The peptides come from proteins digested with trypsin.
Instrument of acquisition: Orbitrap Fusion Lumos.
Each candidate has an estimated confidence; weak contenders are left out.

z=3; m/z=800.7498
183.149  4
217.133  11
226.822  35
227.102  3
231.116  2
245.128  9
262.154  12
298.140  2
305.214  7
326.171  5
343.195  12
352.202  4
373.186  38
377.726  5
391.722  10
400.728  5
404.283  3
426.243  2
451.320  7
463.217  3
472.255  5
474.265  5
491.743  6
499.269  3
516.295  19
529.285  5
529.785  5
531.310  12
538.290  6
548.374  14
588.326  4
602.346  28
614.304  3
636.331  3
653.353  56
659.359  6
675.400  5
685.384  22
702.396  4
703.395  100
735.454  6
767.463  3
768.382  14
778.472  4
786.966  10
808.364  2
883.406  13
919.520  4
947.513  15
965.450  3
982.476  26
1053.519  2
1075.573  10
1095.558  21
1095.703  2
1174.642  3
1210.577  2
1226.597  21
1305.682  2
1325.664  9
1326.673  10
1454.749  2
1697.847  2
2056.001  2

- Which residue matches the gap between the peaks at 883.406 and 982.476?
  The difference is 99.070, which corresponds to valine (V), residue mass 99.068.

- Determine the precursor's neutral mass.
  Evaluating 3 × (m/z − 1.00728) gives 2399.228 Da.

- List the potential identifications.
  {"(tmtpro)-PEATPFQVMIVDDHPLMR": "99%"}

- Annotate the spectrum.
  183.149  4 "n/a"
217.133  11 "int(PF-CO)"
226.822  35 "n/a"
227.102  3 "n/a"
231.116  2 "int(VM)"
245.128  9 "int(PF)"
262.154  12 "n/a"
298.140  2 "n/a"
305.214  7 "cleaved tag"
326.171  5 "n/a"
343.195  12 "n/a"
352.202  4 "n/a"
373.186  38 "int(PFQ)"
377.726  5 "n/a"
391.722  10 "n/a"
400.728  5 "n/a"
404.283  3 "n/a"
426.243  2 "n/a"
451.320  7 "n/a"
463.217  3 "n/a"
472.255  5 "int(PFQV)"
474.265  5 "n/a"
491.743  6 "y8++"
499.269  3 "y4-NH3+"
516.295  19 "y4+"
529.285  5 "n/a"
529.785  5 "n/a"
531.310  12 "b2+"
538.290  6 "n/a"
548.374  14 "n/a"
588.326  4 "n/a"
602.346  28 "b3+"
614.304  3 "n/a"
636.331  3 "y5-NH3+"
653.353  56 "y5+"
659.359  6 "n/a"
675.400  5 "a4+"
685.384  22 "b4-H2O+"
702.396  4 "n/a"
703.395  100 "b4+"
735.454  6 "n/a"
767.463  3 "n/a"
768.382  14 "y6+"
778.472  4 "n/a"
786.966  10 "n/a"
808.364  2 "n/a"
883.406  13 "y7+"
919.520  4 "a6+"
947.513  15 "b6+"
965.450  3 "y8-NH3+"
982.476  26 "y8+"
1053.519  2 "n/a"
1075.573  10 "b7+"
1095.558  21 "y9+"
1095.703  2 "n/a"
1174.642  3 "b8+"
1210.577  2 "n/a"
1226.597  21 "y10+"
1305.682  2 "b9+"
1325.664  9 "y11+"
1326.673  10 "y11+ iso1"
1454.749  2 "n/a"
1697.847  2 "y14+"
2056.001  2 "n/a"

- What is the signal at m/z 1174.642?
  The peak at m/z 1174.642 is assigned to b8+, which represents the first 8 residues (PEATPFQV), charge 1+.

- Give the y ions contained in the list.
  y4, y5, y6, y7, y8, y9, y10, y11 and y14.